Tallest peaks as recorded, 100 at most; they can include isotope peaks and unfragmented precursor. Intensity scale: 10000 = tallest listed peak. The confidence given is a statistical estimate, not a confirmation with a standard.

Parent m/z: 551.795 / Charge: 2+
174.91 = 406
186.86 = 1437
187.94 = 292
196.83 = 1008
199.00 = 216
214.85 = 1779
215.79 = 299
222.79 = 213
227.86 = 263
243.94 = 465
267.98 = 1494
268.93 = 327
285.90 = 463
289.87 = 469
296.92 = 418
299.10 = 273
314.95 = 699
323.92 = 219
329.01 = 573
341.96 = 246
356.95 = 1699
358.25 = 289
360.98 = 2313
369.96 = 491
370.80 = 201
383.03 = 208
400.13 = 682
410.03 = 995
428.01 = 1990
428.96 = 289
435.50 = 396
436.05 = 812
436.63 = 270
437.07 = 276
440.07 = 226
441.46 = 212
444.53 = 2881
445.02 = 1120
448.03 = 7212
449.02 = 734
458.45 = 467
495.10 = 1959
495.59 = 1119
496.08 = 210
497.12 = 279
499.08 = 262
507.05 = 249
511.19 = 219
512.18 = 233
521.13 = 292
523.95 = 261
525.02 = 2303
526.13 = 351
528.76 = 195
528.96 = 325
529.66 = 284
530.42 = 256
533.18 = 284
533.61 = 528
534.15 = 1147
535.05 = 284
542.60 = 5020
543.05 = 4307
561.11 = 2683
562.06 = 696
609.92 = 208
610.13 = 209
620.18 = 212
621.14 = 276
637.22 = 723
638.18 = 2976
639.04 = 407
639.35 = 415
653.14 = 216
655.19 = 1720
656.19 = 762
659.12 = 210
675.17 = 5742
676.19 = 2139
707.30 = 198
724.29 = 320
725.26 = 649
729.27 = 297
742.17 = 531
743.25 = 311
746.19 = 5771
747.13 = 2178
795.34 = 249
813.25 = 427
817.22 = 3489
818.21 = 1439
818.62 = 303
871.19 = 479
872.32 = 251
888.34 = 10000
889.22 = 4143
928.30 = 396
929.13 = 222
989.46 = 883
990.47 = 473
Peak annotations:
174.91 y1
360.98 y3
448.03 y4
561.11 y5
675.17 y6
746.19 y7
817.22 y8
888.34 y9
444.53 y9++
989.46 y10
495.10 y10++
214.85 b2
356.95 b4
428.01 b5
655.19 b7
742.17 b8
813.25 b9
928.30 b10
196.83 b2-H2O
267.98 b3-H2O
410.03 b5-H2O
525.02 b6-NH3
637.22 b7-H2O
638.18 b7-NH3
724.29 b8-H2O
725.26 b8-NH3
795.34 b9-H2O
186.86 a2
542.60 p-H2O++
428.96 b5 M+1
449.02 y4 M+1
526.13 b6-NH3 M+1
562.06 y5 M+1
639.04 b7-NH3 M+1
656.19 b7 M+1
676.19 y6 M+1
743.25 b8 M+1
747.13 y7 M+1
818.21 y8 M+1
889.22 y9 M+1
929.13 b10 M+1
990.47 y10 M+1
Best hit: ITAAANLSADR
Match confidence: 0.99
Modifications: none | Elemental formula: C45H79N15O17 | Calculated mass: 1101.5778 Da | Matched intensity: 77% | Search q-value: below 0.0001

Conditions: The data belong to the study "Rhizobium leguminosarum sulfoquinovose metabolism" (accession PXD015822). Sample from Rhizobium cf. leguminosarum. Conditions of this sample: material: whole cell lysate; treatment: sulfoquinovose. Proteolytic enzyme: trypsin. Instrument: LTQ Orbitrap Elite, CID. Expect fragment mass errors of up to 0.5 m/z.